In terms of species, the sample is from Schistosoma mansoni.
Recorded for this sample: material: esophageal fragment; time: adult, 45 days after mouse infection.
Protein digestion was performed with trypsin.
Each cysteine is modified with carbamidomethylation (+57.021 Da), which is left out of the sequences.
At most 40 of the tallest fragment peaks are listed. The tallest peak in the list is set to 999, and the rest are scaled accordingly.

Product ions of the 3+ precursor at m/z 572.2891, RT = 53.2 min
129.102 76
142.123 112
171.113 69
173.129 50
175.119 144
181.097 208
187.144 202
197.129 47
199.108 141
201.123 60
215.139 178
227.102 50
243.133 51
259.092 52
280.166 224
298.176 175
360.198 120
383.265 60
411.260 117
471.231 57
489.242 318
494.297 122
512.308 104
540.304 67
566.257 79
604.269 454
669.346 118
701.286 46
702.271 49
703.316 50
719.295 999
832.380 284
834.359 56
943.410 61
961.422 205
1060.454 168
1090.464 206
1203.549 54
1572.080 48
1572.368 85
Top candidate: ITPTVIEEIDDENAR
Estimated probability: 99%
Modifications: none
Calculated mass: 1713.8421 Da
Bonds covered: 10 of 14
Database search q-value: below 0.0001
Organism: Schistosoma mansoni
Neutral mass: 1713.845 Da
Peak assignments: y1 (175.12) | y3 (360.20) | y4 (489.24) | y5 (604.27) | y6 (719.30) | y7 (832.38) | y8 (961.42) | y9 (1090.46) | y10 (1203.55) | b2 (215.14) | b5 (512.31) | y4-H2O (471.23) | y6-H2O (701.29) | y6-NH3 (702.27) | y8-H2O (943.41) | b2-H2O (197.13) | b5-H2O (494.30) | a2 (187.14) | internal TP-CO (171.11) | internal TV-CO (173.13) | internal TP-H2O (181.10) | internal TP (199.11) | internal TV (201.12) | internal IE (243.13) | internal EE (259.09) | internal PTV-H2O (280.17) | internal PTV (298.18) | internal PTVI (411.26) | internal PTVIE (540.30) | internal PTVIEE (669.35)